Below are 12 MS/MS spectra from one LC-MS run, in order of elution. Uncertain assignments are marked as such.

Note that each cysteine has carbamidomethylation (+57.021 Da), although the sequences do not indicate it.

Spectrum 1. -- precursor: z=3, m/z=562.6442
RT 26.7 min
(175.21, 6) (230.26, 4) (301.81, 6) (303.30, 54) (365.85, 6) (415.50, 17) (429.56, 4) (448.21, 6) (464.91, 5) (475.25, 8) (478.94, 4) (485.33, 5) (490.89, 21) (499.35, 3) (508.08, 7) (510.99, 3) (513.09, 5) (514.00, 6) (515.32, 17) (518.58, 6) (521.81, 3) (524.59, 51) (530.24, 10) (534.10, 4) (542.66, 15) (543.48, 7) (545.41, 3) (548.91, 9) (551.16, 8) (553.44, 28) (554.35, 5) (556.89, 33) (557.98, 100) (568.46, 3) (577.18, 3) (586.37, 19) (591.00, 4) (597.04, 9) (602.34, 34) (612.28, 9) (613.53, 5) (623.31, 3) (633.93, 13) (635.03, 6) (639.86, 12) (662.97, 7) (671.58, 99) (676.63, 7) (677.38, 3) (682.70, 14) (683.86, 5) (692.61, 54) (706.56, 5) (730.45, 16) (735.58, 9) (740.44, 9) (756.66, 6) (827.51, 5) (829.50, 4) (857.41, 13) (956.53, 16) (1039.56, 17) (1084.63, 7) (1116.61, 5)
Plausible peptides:
1. SLSGVASCRPRIAVGR (65%)
2. something unlisted (35%)
Peaks accounted for:
175.21: y1 +R
1084.63: y9
542.66: y9++
602.34: b7
756.66: b15++
633.93: b12-H2O++
515.32: y5 or b6
586.37: y10++ or b11++
671.58: y6 or y12++
556.89: prec-H2O+++

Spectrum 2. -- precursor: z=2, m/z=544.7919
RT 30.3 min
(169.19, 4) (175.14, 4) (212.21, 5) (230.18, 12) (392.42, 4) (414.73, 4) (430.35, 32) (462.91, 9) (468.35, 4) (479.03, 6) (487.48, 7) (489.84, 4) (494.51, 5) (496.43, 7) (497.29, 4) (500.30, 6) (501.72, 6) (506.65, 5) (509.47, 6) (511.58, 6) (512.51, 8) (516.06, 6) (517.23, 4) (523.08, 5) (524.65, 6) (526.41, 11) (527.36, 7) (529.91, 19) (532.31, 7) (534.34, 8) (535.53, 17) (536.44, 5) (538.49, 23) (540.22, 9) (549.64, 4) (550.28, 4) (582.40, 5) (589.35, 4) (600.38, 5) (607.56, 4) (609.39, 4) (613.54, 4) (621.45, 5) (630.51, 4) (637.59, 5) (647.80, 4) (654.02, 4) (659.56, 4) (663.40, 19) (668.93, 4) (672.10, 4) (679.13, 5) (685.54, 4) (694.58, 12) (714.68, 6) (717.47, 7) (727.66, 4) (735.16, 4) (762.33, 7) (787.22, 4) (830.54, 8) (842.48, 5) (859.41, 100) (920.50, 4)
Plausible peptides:
1. TKPVEAANMK (98%)
Matched intensity: 46%
Cleavages seen: 4 of 9
Source protein: Src substrate cortactin isoform X1 (CTTN, A0ABM5F9F7)
Peaks accounted for:
534.34: y5
663.40: y6 +E
762.33: y7 +V
859.41: y8 +P
430.35: y8++
230.18: b2 +TK
842.48: y8-NH3
212.21: b2-H2O
538.49: b5-NH3
609.39: b6-NH3
462.91: b9-H2O++ or y4
535.53: prec-H2O++

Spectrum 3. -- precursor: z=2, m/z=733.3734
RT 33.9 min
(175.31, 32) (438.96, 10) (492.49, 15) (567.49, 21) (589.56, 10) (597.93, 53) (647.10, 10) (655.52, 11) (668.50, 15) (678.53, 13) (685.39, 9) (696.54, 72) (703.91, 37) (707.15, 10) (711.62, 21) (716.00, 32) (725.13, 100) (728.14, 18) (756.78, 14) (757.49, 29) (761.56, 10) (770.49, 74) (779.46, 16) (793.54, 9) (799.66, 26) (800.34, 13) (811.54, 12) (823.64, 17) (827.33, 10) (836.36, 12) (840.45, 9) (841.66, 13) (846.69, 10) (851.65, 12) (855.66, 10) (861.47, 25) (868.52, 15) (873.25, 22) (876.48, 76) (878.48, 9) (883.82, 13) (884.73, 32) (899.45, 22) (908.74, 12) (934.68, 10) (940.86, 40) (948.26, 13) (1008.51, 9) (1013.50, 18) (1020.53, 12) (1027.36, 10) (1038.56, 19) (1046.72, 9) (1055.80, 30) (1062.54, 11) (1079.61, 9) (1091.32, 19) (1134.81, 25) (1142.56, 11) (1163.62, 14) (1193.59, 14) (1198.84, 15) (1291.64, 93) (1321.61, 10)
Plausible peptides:
1. GVDRVQDEYTKR (99%)
Matched intensity: 33%
Cleavages seen: 8 of 11
Source protein: Synaptic vesicle glycoprotein 2A (SV2A, A0A6J0TZC1)
Peaks accounted for:
175.31: y1 +R
567.49: y4 +YTK
696.54: y5 +E
811.54: y6 +D
1038.56: y8 +VQ
597.93: y9++ +R
770.49: b7
899.45: b8 +E
1062.54: b9 +Y
1163.62: b10 +T
1291.64: b11 +K
678.53: y5-H2O
793.54: y6-H2O
1020.53: y8-H2O
655.52: b6 or y10++

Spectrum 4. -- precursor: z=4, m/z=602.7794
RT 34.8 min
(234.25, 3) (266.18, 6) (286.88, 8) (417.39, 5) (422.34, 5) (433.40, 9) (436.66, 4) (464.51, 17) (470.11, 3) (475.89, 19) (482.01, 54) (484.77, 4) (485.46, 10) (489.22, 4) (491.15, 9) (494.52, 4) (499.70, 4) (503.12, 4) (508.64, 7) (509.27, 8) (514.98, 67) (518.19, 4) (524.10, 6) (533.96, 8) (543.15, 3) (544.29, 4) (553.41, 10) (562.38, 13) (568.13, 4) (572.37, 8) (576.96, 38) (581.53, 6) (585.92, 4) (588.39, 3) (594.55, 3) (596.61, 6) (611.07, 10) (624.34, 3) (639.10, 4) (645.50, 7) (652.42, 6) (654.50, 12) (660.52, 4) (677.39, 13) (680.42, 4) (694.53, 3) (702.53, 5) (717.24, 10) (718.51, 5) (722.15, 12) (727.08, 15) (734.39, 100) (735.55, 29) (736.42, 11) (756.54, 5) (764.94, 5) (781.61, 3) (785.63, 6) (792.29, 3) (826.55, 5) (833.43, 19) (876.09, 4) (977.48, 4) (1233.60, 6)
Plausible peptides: unidentified

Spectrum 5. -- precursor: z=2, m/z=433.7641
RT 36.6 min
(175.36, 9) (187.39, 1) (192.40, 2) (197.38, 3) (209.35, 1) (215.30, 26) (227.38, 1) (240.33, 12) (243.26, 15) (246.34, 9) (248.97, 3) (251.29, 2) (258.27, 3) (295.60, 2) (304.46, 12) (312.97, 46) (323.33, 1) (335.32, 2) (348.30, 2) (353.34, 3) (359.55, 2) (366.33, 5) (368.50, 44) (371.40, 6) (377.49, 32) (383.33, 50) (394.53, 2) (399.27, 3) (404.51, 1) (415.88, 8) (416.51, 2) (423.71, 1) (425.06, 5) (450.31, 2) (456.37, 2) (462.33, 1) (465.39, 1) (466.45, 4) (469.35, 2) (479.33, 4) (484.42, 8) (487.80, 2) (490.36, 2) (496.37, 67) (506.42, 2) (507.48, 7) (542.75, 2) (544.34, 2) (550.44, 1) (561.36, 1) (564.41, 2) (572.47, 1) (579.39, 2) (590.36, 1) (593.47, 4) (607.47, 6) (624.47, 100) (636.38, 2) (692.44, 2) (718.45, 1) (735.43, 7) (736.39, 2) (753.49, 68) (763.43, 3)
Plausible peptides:
1. LEHARIK (40%)
2. IEKALHR (10%)
3. EIKALHR (5%)
4. something unlisted (45%)
Peaks accounted for, assuming the first:
624.47: y5
312.97: y5++
753.49: y6 +E
377.49: y6++
243.26: b2 +LE
399.27: y3-NH3
735.43: y6-H2O
215.30: a2
579.39: a5

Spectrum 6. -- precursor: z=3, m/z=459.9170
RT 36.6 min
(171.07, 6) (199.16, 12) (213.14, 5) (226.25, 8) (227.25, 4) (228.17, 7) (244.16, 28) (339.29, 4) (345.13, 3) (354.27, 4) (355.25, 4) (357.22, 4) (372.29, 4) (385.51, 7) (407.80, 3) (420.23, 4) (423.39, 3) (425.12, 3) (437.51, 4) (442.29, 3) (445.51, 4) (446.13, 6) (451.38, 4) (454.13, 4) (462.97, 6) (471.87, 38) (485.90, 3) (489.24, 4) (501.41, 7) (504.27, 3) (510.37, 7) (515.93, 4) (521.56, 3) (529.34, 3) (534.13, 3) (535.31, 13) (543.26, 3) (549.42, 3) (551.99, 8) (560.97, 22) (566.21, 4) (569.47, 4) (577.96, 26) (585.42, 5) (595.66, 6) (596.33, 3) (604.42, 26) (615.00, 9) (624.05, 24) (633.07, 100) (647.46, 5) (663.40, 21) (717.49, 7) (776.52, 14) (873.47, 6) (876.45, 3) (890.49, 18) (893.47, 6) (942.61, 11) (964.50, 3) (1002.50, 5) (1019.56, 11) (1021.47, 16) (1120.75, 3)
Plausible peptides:
1. IGSTENIKYQPK (99%)
Matched intensity: 54%
Cleavages seen: 10 of 11
Source protein: Microtubule-associated protein (MAP2, A0A6J0SJ26)
Peaks accounted for:
244.16: y2 +PK
372.29: y3 +Q
535.31: y4 +Y
663.40: y5 +K
776.52: y6 +I
890.49: y7 +N
1019.56: y8 +E
510.37: y8++
1120.75: y9 +T
560.97: y9++
604.42: y10++ +S
633.07: y11++ +G
171.07: b2 +IG
354.27: y3-H2O
355.25: y3-NH3
873.47: y7-NH3
1002.50: y8-NH3
551.99: y9-H2O++
624.05: y11-H2O++

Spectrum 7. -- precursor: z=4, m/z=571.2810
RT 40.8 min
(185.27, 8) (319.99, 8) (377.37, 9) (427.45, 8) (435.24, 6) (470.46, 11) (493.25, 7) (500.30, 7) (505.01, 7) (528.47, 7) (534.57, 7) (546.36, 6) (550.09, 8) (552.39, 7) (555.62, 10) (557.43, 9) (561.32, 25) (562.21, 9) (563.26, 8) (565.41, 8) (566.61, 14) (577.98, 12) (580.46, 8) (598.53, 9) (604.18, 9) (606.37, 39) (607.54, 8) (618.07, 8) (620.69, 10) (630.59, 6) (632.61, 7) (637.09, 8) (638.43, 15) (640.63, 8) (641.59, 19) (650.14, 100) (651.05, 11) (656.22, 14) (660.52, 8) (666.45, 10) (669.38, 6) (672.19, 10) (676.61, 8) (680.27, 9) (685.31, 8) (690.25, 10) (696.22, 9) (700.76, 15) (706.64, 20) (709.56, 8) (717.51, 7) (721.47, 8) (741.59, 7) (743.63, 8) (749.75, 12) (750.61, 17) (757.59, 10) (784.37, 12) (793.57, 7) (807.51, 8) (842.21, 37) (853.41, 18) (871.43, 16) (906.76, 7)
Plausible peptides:
1. NLHQSGFSLSGSQADDHVARR (99%)
Matched intensity: 38%
Cleavages seen: 10 of 20
Source protein: Dihydropyrimidinase-related protein 4 isoform X1 (DPYSL4, A0ABM5G1G1)
Peaks accounted for:
638.43: y5
319.99: y5++
377.37: y6++ +D
470.46: y8++ +AD
577.98: y10++ +SQ
606.37: y11++ +G
650.14: y12++ +S
706.64: y13++ +L
749.75: y14++ +S
493.25: b4
580.46: b5 +S
784.37: b7 +GF
871.43: b8 +S
672.19: b13++
853.41: b8-H2O

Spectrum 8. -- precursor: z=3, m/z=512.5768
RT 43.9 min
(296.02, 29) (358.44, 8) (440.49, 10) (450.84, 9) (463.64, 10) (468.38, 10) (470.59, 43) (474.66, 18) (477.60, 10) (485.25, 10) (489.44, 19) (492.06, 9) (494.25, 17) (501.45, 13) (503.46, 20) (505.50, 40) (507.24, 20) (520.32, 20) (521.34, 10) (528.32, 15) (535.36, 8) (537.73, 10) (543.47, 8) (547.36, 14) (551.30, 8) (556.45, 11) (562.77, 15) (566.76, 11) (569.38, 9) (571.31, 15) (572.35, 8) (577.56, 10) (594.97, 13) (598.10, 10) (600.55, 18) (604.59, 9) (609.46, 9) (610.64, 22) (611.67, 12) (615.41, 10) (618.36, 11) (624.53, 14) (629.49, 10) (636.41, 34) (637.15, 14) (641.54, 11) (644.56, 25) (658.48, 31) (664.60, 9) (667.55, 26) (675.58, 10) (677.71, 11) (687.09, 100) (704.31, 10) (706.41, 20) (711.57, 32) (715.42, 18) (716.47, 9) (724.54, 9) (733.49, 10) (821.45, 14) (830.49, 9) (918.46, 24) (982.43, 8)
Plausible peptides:
1. YGSRGPPDADELMK (99%)
Matched intensity: 26%
Cleavages seen: 6 of 13
Source protein: Glucose-6-phosphate 1-dehydrogenase (G6PD, A0ABM5FQB2)
Peaks accounted for:
520.32: y4
706.41: y6 +AD
821.45: y7 +D
918.46: y8 +P
658.48: y12++
687.09: y13++ +G
618.36: b6
715.42: b7 +P
358.44: b7++
830.49: b8 +D
716.47: b7 iso1

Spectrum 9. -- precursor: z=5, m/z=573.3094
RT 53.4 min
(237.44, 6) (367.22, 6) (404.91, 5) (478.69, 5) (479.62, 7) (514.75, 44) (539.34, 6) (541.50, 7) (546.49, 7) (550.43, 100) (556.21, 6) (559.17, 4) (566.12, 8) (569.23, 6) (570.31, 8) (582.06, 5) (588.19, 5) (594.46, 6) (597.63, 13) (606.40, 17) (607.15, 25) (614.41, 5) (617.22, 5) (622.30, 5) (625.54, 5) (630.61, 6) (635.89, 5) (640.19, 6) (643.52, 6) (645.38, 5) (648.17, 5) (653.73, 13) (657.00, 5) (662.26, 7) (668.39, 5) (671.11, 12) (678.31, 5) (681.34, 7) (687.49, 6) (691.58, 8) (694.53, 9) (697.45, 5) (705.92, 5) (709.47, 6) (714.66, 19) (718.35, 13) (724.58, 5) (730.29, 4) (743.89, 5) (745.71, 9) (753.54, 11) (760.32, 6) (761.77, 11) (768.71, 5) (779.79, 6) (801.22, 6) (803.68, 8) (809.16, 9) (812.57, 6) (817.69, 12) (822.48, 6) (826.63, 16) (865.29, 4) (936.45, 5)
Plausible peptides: no confident match

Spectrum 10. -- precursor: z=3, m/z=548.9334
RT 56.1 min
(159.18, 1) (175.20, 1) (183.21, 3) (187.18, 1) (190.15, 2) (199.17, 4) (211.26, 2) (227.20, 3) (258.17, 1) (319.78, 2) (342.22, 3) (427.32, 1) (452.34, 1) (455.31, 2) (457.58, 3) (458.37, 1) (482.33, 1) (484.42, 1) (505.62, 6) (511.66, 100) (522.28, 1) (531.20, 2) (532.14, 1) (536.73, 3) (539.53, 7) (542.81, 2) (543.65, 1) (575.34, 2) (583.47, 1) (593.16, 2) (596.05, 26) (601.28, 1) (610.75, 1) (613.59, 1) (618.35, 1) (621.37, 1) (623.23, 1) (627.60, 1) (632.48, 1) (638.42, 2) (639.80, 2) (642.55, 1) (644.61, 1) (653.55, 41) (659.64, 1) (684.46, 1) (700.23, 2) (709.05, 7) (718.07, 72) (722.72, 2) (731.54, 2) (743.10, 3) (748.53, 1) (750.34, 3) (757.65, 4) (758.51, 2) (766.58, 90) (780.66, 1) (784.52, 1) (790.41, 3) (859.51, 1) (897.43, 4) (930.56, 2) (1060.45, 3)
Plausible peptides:
1. LPEDLYFERCFR (99%)
Matched intensity: 81%
Cleavages seen: 7 of 11
Source protein: Cytochrome b-c1 complex subunit 7 (UQCRB, A0ABM5GC73)
Peaks accounted for:
319.78: y4++
457.58: y6++ +FE
539.53: y7++ +Y
596.05: y8++ +L
653.55: y9++ +D
718.07: y10++ +E
766.58: y11++ +P
511.66: y11+++
455.31: b4
750.34: y5-NH3
897.43: y6-NH3
1060.45: y7-NH3
709.05: y10-H2O++
183.21: a2

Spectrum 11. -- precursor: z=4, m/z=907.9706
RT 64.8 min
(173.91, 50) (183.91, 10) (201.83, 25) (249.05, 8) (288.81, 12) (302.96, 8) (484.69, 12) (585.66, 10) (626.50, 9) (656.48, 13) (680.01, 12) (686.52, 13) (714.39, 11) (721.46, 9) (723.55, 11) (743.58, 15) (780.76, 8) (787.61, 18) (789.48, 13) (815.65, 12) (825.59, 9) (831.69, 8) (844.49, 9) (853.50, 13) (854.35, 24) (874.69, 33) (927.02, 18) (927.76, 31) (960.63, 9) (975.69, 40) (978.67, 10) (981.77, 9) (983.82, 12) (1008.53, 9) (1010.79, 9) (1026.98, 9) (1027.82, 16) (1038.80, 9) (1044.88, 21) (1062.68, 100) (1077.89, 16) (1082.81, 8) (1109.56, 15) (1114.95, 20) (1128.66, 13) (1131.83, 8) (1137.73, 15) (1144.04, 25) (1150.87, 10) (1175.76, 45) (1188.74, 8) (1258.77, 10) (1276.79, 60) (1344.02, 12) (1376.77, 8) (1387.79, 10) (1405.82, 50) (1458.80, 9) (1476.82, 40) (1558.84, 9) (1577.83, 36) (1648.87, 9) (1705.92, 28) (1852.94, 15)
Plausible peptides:
1. SISPITSSAVGKEAFTSLFGATAETLSTSTTTHVTK (99%)
Matched intensity: 60%
Cleavages seen: 21 of 35
Source protein: Band 4.1-like protein 1 isoform X1 (EPB41L1, A0ABM5G606)
Peaks accounted for:
686.52: y6
787.61: y7 +T
874.69: y8 +S
975.69: y9 +T
1062.68: y10 +S
1175.76: y11 +L
1276.79: y12 +T
1405.82: y13 +E
1476.82: y14 +A
1577.83: y15 +T
1648.87: y16 +A
1705.92: y17 +G
853.50: y17++
1852.94: y18 +F
927.02: y18++
983.82: y19++ +L
1077.89: y21++ +TS
1344.02: y26++
1044.88: y31+++
1114.95: y33+++ +PI
1144.04: y34+++ +S
844.49: b9
1128.66: b12 +VGK
1258.77: y12-H2O
1387.79: y13-H2O
1558.84: b16-H2O
1026.98: b21++ or y20++
1458.80: b15-NH3 or y14-H2O

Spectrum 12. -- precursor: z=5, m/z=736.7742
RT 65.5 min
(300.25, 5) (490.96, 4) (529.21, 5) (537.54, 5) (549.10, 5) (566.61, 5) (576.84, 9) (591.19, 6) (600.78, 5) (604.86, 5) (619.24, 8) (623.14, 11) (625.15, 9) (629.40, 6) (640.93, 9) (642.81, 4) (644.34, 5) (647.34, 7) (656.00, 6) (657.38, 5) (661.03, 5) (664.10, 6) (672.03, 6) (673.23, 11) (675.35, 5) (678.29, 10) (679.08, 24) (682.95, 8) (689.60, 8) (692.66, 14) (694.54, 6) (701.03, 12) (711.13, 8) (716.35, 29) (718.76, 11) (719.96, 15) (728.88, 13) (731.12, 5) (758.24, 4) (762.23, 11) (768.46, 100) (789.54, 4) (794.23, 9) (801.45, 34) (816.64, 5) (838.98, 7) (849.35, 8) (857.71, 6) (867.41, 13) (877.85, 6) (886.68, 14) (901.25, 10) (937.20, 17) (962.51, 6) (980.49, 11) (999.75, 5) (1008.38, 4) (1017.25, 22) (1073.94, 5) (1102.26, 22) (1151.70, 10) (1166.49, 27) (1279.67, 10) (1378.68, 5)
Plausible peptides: not identified

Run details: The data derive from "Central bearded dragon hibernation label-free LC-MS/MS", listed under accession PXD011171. Sample organism: Pogona vitticeps. The peptides result from digestion with trypsin. Instrument: Orbitrap Fusion Lumos. The fragment scans are low resolution (about ±0.5 m/z).